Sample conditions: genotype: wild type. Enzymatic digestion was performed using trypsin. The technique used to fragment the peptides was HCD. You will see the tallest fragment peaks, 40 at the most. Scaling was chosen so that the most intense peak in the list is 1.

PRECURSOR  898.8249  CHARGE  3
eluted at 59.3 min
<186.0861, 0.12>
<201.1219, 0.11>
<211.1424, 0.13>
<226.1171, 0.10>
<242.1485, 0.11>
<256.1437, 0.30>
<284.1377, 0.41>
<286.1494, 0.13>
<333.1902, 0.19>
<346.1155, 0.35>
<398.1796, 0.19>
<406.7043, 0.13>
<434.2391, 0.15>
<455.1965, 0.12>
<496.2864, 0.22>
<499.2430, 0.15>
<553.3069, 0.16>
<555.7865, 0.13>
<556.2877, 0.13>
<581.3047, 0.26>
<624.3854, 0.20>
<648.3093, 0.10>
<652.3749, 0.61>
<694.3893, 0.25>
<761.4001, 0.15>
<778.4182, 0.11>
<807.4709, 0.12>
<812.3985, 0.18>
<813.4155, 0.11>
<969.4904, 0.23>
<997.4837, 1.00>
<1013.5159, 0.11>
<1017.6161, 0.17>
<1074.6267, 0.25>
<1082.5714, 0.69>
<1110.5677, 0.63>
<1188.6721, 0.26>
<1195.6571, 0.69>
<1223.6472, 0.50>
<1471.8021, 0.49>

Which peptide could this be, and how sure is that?
REPIGVC(cam)GQIIPWNGPLIIFTWK
Estimated confidence: 0.99

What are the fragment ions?
186.0861: int. GQ; 211.1424: int. PI; 242.1485: int. QI; 256.1437: int. PW-CO; 284.1377: int. PW; 286.1494: b2; 333.1902: y2; 346.1155: int. C(cam)GQ; 398.1796: int. PWN; 406.7043: b7++; 434.2391: y3; 496.2864: b4; 499.2430: b9++; 553.3069: b5; 555.7865: b10++; 556.2877: b10++ M+1; 581.3047: y4; 652.3749: b6; 694.3893: y5; 807.4709: y6; 812.3985: b7; 969.4904: a9; 997.4837: b9; 1017.6161: y8; 1074.6267: y9; 1082.5714: a10; 1110.5677: b10; 1188.6721: y10; 1195.6571: a11; 1223.6472: b11; 1471.8021: y12